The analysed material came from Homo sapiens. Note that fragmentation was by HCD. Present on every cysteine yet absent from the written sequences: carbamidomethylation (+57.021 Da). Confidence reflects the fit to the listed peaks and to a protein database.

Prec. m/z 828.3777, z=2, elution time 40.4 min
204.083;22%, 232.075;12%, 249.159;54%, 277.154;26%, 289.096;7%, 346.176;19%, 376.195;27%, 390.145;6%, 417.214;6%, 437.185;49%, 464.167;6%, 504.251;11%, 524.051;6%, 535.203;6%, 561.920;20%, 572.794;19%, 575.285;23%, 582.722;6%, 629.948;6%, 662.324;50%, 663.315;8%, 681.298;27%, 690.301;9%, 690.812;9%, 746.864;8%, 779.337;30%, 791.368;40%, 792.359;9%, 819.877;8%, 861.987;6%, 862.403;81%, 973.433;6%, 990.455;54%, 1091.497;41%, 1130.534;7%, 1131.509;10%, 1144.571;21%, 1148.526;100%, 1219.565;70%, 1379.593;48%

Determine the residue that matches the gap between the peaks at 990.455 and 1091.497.
Observed difference: 101.042. Matching residue: threonine (T). Residue mass: 101.048.

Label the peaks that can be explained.
ion	m/z
y11	1148.526
y8	862.403
y12	1219.565
a2	249.159
y9	990.455
y6	662.324
b3	437.185
y13	1379.593
y10	1091.497
y7	791.368
y3	376.195
y13-18(2+)	681.298
b2	277.154
y5	575.285
internal CA	232.075
y4	504.251
y11-17	1131.509
y13(2+)	690.301
internal CAG	289.096
y11-18	1130.534
y9-17	973.433
internal CAGT	390.145

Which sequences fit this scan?
1) YLCAGTQAESAQSNR	high, 99%

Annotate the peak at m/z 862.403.
m/z 862.403, ion y8, the last 8 residues (AESAQSNR), charge 1+.

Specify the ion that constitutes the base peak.
m/z 1148.526: y11, the last 11 residues (GTQAESAQSNR), charge 1+.